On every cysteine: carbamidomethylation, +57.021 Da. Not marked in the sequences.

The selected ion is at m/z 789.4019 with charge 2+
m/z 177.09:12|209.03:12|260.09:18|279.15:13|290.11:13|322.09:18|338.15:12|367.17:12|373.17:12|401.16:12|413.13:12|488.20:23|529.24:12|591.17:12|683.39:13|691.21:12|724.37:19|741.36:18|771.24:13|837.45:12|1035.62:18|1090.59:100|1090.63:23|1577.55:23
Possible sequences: {"SGDLDPGVISYLWR": 0.90}
Modifications: none
Elemental formula: C72H108N18O22
Theoretical neutral mass: 1576.7886 Da
Mass error: +0.4 ppm
Intensity explained: 44%
Bonds covered: 5 of 13
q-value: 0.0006
Measured neutral mass: 1576.789 Da
Residues whose order the peaks leave open: S1-D3, P6-V8, S10-R14
Labelled peaks: y9 (1090.59); b5 (488.20); y5 (724.37); b3 (260.09); b4 (373.17); int GDLD (401.16); y6 (837.45)

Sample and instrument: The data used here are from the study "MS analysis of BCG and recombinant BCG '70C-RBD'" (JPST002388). Sample details: organism: Mycobacterium bovis BCG; medium: Sauton medium; extract: SDS-PAGE gel band, in-gel trypsin digest. Cleaved with trypsin. Source instrument: TripleTOF 5600.